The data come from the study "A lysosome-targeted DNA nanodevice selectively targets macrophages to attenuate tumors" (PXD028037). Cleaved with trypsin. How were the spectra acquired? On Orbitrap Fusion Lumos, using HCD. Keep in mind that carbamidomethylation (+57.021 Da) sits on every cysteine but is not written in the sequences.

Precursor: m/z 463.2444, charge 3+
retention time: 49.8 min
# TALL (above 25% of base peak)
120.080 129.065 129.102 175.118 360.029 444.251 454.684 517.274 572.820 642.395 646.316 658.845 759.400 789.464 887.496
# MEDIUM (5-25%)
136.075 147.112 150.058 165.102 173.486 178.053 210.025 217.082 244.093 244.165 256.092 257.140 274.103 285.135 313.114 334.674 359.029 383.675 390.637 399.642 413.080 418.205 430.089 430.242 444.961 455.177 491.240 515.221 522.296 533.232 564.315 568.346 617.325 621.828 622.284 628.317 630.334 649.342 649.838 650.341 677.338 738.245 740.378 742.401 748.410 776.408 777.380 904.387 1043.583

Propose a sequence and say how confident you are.
- AGDTGVKLEVNER (0.99)

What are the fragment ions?
y1 at 175.12, y3 at 418.21, y4 at 517.27, y5 at 646.32, y6 at 759.40, y7 at 887.50, y7++ at 444.25, y9 at 1043.58, y9++ at 522.30, y10++ at 572.82, y11++ at 630.33, y12++ at 658.85, b2 at 129.07, b3 at 244.09, y12-H2O++ at 649.84, DT internal at 217.08, GDT-H2O internal at 256.09, GDT internal at 274.10, y12-H2O++ M+1 at 650.34